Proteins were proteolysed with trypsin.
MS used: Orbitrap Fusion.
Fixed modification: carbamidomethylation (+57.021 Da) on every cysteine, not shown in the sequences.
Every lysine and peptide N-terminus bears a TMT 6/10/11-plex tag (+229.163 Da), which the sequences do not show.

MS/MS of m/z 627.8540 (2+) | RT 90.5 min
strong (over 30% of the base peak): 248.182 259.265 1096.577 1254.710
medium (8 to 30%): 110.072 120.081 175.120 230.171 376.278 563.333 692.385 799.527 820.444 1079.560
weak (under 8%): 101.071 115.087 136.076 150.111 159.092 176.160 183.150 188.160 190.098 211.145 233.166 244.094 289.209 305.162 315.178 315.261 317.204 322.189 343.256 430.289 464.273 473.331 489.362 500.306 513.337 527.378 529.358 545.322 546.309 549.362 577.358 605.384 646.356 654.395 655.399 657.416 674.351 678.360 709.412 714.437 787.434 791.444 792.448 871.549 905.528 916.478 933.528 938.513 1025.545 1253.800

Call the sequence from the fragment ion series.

The precursor has m/z 627.8540 and charge 2+, which gives a neutral mass of 1253.693 Da.

y ladder, read from the C-terminal end, beginning with water plus a proton (19.018):
y1 175.120: +156.102 = R
y2 322.189: +147.069 = F
y4 563.333: +241.144 = perhaps L/I + Q (order unknown)
y5 678.360: +115.027 = D
y6 791.444: +113.084 = L/I
y7 938.513: +147.069 = F
Going from the last y ion to the whole peptide (MH+): 316.19 = S with the terminal +229.16

b ions read from the N-terminal end; the starting point is a proton (1.007):
b1 317.204: +316.197 = S with the terminal +229.16
b2 464.273: +147.069 = F
b3 577.358: +113.085 = L/I
b4 692.385: +115.027 = D
b5 820.444: +128.059 = Q
b6 933.528: +113.084 = L/I
From the last b ion to the whole peptide (MH+ - H2O): 303.16 = perhaps F + R (order unknown)

The spectrum matches SFLDQLFR, whose calculated mass is 1253.697 Da. Telling L from I takes more than these masses.

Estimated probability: 99%
Matched peaks:
precursor 1254.71
b4 692.39
tag ion 230.17
y4 563.33
b5 820.44
y1 175.12
imm. F 120.08
b3 577.36
b2 464.27
b6 933.53
b1 317.20
a5 792.45
y2-NH3 305.16
y7 938.51
a1 289.21
y4-NH3 546.31
y2 322.19
a6 905.53
y6 791.44
y4-H2O 545.32
y5 678.36
a3 549.36
imm. Q 101.07